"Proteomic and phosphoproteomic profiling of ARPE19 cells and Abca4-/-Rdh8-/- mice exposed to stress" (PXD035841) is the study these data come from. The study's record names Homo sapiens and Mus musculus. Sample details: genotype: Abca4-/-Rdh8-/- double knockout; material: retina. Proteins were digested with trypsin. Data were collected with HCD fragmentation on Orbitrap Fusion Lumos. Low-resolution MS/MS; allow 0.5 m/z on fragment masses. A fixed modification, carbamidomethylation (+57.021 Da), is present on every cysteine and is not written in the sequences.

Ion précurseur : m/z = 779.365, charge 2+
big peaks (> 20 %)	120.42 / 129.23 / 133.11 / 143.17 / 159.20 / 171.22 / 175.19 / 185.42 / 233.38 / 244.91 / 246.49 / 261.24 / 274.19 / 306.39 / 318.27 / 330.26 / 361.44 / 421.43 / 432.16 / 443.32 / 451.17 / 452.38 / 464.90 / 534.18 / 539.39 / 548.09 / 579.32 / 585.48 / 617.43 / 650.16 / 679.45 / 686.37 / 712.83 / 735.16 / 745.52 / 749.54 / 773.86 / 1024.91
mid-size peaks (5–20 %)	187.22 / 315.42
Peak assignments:
175.19  y1
432.16  y4
579.32  y5
650.16  y6
749.54  y7
261.24  b2
421.43  b3
534.18  b4
233.38  a2
Suggested sequence: FLCICDVAFAGER
Conf.: high
Formula: C68H104N18O20S2
Calculated mass: 1556.7116 Da
Neutral mass: 1556.715 Da
Residues whose order the peaks leave open: F1-L2, C5-D6, A10-E12